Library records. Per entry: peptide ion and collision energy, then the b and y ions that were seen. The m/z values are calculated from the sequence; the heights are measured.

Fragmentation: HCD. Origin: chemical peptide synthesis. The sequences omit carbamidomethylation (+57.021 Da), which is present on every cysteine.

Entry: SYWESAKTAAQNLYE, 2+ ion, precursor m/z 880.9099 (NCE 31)
(148.060 110) y1
(251.103 220) b2
(311.124 999) y2
(424.208 40) y3
(437.182 240) b3
(512.740 10) b9^2+
(519.267 10) y9^2+
(548.259 40) b10^2+
(566.225 170) b4
(598.301 20) y11^2+
(612.288 110) b11^2+
(653.257 60) b5
(666.309 20) y5
(669.310 240) b12^2+
(724.294 80) b6
(725.852 270) b13^2+
(737.346 20) y6
(852.389 30) b7
(953.436 90) b8
(1024.473 110) b9
(1037.526 60) y9
(1095.510 120) b10
(1108.563 40) y10
(1195.595 90) y11
(1223.569 130) b11
(1324.638 30) y12
(1337.612 150) b12
(1450.696 100) b13
(1510.717 20) y13

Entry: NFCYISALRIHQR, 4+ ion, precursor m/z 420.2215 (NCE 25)
(175.119 30) y1
(262.119 40) b2
(303.178 10) y2
(327.530 60) y8^3+
(355.214 10) y5^2+
(365.224 30) y9^3+
(411.756 70) y6^2+
(419.579 40) y10^3+
(422.149 60) b3
(447.275 170) y7^2+
(472.922 70) y11^3+
(490.791 999) y8^2+
(521.945 10) y12^3+
(547.333 270) y9^2+
(585.213 20) b4
(628.865 140) y10^2+
(708.880 30) y11^2+

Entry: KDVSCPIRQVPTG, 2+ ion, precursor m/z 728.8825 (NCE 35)
(177.087 178) y2
(244.129 383) b2
(274.140 999) y3
(343.198 151) b3
(542.782 178) b9^2+
(592.316 246) b10^2+
(867.505 766) y8
(1027.535 452) y9
(1084.557 123) b9
(1114.567 725) y10
(1183.625 397) b10
(1213.636 397) y11
(1328.663 370) y12

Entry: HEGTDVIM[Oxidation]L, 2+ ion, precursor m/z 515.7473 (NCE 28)
(132.102 100) y1
(267.109 60) b2
(279.137 639) y2
(320.140 40) b6^2+
(376.682 130) b7^2+
(392.221 70) y3
(425.178 10) b4
(450.200 100) b8^2+
(540.205 170) b5
(639.273 909) b6
(752.357 999) b7
(899.393 150) b8